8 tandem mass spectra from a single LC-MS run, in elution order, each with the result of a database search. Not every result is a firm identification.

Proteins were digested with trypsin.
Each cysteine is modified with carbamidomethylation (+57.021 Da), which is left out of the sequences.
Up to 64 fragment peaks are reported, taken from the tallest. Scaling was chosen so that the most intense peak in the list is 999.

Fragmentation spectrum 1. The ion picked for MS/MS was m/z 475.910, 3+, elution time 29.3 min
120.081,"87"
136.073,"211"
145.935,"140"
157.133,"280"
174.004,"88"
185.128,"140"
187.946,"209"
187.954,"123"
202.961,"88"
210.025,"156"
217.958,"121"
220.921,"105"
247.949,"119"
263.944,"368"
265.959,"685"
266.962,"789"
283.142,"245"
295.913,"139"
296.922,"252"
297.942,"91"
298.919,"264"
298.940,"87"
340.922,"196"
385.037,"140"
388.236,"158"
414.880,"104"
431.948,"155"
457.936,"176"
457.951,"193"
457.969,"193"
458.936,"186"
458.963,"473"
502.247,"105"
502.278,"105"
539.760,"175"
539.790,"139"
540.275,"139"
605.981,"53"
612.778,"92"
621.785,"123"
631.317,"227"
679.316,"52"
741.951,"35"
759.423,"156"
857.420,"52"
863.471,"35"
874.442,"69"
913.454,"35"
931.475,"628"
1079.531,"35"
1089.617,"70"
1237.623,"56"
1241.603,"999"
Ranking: {"AIYFGDKENVNR": "99%"}
PTMs: none | Theoretical neutral mass: 1424.7048 Da | Bond coverage: 8 of 11 | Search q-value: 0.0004 | Order not shown by the fragments: A1-I2, V10-R12
Matched peaks:
- 1241.603: y_10
- 931.475: y_8
- 157.133: a_2
- 631.317: y_5
- 136.073: immonium Y
- 539.760: y_9++
- 388.236: y_3
- 759.423: y_6
- 185.128: b_2
- 502.278: y_4
- 612.778: y_10-NH3++
- 120.081: immonium F
- 874.442: y_7
- 857.420: y_7-NH3
- 913.454: y_8-H2O

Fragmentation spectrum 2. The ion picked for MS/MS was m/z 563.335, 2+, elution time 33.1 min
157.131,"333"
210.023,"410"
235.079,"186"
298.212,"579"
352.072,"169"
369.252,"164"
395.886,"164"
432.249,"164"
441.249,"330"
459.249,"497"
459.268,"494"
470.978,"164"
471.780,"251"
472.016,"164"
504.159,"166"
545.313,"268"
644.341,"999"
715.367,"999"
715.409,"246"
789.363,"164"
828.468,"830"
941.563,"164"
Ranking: {"AILLAGQPGTGK": "90%"}
PTMs: none | Theoretical neutral mass: 1124.6554 Da | Bond coverage: 4 of 11 | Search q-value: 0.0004 | Order not shown by the fragments: A1-L3, G6-Q7, P8-K12
Matched peaks:
- 644.341: y_7
- 715.367: y_8
- 828.468: y_9
- 298.212: b_3
- 459.249: y_5
- 157.131: a_2
- 441.249: y_5-H2O

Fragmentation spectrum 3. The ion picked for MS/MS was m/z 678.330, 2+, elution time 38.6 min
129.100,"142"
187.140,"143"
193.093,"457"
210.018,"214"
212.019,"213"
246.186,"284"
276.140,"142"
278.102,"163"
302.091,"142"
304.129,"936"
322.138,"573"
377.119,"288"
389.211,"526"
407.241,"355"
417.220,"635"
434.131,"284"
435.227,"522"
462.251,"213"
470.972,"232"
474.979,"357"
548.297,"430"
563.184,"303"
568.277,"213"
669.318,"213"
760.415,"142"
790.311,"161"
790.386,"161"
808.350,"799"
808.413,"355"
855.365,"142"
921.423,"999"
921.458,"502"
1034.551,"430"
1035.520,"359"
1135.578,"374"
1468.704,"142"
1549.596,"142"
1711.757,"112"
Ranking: {"GYTLIEGCTDVK": "90%"}
PTMs: only the fixed ones | Theoretical neutral mass: 1354.6439 Da | Bond coverage: 5 of 11 | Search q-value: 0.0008 | Order not shown by the fragments: G1-Y2, E6-C8, T9-K12
Matched peaks:
- 921.423: y_8
- 304.129: b_3-H2O
- 808.350: y_7
- 417.220: b_4-H2O
- 322.138: b_3
- 435.227: b_4
- 1135.578: y_10
- 434.131: int GCTD
- 462.251: y_4
- 568.277: y_10++
- 669.318: prec-H2O++
- 129.100: y_1-H2O

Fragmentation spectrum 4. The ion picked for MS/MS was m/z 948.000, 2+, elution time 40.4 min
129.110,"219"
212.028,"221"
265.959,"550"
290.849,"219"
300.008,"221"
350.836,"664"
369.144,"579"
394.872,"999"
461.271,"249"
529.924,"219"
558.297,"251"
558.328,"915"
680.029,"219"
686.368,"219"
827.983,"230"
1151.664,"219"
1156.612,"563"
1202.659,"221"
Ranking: {"(pyro)-QEQLKESGGGLVQPGGSLK": "60%"}
Matched peaks:
- 558.328: y_6
- 369.144: b_3
- 1156.612: y_13
- 461.271: y_5

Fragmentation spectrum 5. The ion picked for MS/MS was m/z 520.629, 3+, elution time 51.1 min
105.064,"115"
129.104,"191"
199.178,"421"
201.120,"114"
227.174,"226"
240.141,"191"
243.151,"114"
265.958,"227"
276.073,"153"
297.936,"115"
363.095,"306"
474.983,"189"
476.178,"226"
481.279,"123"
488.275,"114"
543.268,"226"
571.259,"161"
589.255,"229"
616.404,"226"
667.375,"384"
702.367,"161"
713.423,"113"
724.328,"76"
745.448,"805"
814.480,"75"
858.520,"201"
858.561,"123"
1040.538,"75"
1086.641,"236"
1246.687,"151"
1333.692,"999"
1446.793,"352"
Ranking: {"ILSCDLIEVEKIK": "99%"}
PTMs: only the fixed ones | Theoretical neutral mass: 1558.8640 Da | Bond coverage: 8 of 12 | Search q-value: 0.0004 | Order not shown by the fragments: V9-K13
Matched peaks:
- 1333.692: y_11
- 745.448: y_6
- 199.178: a_2
- 1446.793: y_12
- 363.095: int SCD
- 1086.641: y_9
- 589.255: b_5
- 227.174: b_2
- 476.178: int LSCD
- 616.404: y_5
- 858.520: y_7
- 129.104: y_1-H2O
- 571.259: b_5-H2O
- 1246.687: y_10

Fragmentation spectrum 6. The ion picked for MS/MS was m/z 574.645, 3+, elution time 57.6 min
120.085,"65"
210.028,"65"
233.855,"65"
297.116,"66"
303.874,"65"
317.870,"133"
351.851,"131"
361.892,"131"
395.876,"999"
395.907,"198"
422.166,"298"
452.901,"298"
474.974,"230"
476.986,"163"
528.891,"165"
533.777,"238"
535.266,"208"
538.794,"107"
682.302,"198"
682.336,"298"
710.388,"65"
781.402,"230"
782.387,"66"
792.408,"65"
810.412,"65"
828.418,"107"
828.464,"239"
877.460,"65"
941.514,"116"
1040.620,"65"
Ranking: {"KIEEINTLVFICDK": "60%"}
Matched peaks:
- 422.166: y_3
- 682.336: y_5
- 781.402: y_6
- 941.514: b_8
- 877.460: y_7-NH3

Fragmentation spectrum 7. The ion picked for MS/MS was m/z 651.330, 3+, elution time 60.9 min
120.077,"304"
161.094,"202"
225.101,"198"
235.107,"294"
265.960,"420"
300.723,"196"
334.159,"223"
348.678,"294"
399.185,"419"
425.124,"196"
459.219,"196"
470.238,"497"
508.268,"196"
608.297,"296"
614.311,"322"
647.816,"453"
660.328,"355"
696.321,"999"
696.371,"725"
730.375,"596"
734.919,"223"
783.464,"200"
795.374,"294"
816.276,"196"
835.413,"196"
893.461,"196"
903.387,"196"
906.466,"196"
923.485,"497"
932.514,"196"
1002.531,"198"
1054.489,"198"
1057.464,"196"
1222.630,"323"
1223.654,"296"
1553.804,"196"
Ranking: {"SPVDFLAPAMNLPEAHSR": "90%"}
PTMs: none | Theoretical neutral mass: 1950.9622 Da | Bond coverage: 6 of 17 | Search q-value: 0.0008 | Order not shown by the fragments: S1-D4, F5-A7, P8-A9, N11-L12, P13-E14, A15-R18
Matched peaks:
- 730.375: b_7
- 470.238: y_4
- 923.485: y_8
- 399.185: b_4
- 348.678: y_6++
- 1054.489: y_9
- 459.219: int PVDF
- 1553.804: y_14

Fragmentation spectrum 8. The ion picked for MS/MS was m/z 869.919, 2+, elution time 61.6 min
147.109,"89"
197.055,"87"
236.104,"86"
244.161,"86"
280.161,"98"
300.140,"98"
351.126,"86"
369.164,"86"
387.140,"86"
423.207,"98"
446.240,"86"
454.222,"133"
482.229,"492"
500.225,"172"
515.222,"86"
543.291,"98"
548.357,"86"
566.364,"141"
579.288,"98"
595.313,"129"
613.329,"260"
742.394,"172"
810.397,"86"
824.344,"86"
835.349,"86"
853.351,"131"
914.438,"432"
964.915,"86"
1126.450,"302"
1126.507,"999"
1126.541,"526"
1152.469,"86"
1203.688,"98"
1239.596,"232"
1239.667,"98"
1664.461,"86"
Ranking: {"SDPSIIPDGDFSSFVR": "90%"}
PTMs: none | Theoretical neutral mass: 1737.8210 Da | Bond coverage: 5 of 15 | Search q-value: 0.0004 | Order not shown by the fragments: S1-I5, P7-D8, G9-D10, S12-R16
Matched peaks:
- 1126.507: y_10
- 482.229: b_5-H2O
- 914.438: y_8
- 613.329: b_6
- 1239.596: y_11
- 500.225: b_5
- 742.394: y_6
- 595.313: y_5